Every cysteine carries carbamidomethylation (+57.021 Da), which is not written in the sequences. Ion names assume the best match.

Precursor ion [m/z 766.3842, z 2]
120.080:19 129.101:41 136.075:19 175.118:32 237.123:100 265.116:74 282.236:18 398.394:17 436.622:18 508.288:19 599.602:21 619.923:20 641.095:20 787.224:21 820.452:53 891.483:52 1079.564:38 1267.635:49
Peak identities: 136.08 immonium Y, 175.12 y1, 237.12 a2, 265.12 b2, 820.45 y8, 891.48 y9, 1079.56 y11, 1267.64 y13
Best match: TYTSSTASSGSITLR
ID confidence: 0.90
Error: +0.8 ppm; Explained intensity: 66%; Bonds covered: 5 of 14; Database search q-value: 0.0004; From protein: Zinc-dependent metalloprotease (Fjoh_3800, A5FDB0); Position in protein: 212-226; Taxon: Flavobacterium johnsoniae; Precursor neutral mass: 1530.754 Da

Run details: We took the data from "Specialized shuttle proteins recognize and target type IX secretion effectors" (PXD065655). Organism of origin: Flavobacterium johnsoniae. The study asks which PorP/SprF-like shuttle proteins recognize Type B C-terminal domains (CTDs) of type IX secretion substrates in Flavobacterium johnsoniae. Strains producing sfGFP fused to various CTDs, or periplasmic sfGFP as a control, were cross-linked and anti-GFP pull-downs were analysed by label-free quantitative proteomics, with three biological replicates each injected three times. Sample details: strain: CJ1827 (streptomycin-resistant derivative of ATCC 17061); material: cell lysate; medium: Casitone Yeast Extract (CYE); extract: anti-GFP co-immunoprecipitation after DSSO cross-linking. The protein sample was treated with trypsin for digestion. The spectra were recorded on Q Exactive Plus. Fragment m/z values are singly charged equivalents where a charge could be assigned, and as recorded otherwise.